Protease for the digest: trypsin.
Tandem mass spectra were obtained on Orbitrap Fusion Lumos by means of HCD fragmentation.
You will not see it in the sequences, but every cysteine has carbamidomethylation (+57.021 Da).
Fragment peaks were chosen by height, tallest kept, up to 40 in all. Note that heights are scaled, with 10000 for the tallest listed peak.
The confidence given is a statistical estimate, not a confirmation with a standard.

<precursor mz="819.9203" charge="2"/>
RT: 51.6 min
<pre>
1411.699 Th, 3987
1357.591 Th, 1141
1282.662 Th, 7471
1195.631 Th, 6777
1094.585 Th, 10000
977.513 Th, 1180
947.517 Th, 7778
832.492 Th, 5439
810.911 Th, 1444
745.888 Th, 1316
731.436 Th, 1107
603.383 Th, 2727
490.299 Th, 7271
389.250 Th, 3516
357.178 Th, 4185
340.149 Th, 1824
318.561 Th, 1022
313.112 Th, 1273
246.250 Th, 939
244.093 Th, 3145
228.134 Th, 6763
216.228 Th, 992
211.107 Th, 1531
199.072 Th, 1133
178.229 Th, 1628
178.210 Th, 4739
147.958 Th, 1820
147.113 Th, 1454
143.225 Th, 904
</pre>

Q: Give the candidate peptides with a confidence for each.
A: LNESTFDTQITK(gg)K, 0.95

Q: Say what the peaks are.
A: y1 (147.113) | y2 (389.250) | y3 (490.299) | y4 (603.383) | y5 (731.436) | y6 (832.492) | y7 (947.517) | y8 (1094.585) | y9 (1195.631) | y10 (1282.662) | y11 (1411.699) | b2 (228.134) | b3 (357.178) | b2-NH3 (211.107) | b3-NH3 (340.149) | p-H2O++ (810.911) | NE internal (244.093)

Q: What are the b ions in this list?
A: b2 and b3.